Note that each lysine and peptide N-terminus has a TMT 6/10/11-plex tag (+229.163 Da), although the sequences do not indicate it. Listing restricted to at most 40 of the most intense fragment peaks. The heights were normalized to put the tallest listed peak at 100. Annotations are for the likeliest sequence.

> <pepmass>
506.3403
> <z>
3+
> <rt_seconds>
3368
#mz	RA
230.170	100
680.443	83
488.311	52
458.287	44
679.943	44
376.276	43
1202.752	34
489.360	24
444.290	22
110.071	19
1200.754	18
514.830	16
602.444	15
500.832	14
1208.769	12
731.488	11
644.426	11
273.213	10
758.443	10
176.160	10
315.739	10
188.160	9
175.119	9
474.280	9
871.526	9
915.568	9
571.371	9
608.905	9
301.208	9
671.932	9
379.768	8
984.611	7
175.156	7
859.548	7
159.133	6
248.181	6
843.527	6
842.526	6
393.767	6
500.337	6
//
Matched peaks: 376.28 (y1), 489.36 (y2), 602.44 (y3), 731.49 (y4), 859.55 (y5), 608.91 (y6++), 301.21 (b1), 393.77 (b3++), 915.57 (b4), 458.29 (b4++), 514.83 (b5++), 571.37 (b6++), 842.53 (y5-NH3), 273.21 (a1), 500.34 (precursor-H2O+++), 230.17 (cleaved tag), 843.53 (y5-NH3 isotope)
Candidates, best first:
* AKQEILK, 99%
Mass error: +2.2 ppm; Bond coverage: 6 of 6; Stretches of unproven order: none

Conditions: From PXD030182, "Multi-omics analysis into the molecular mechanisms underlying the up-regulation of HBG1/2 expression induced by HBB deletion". The specimen is from Homo sapiens. Recorded for this sample: strain: HUDEP2; material: cells; mixed conditions: wild type and HBB knockout. The sample was digested using trypsin. MS instrument: LTQ Orbitrap | fragmentation: HCD.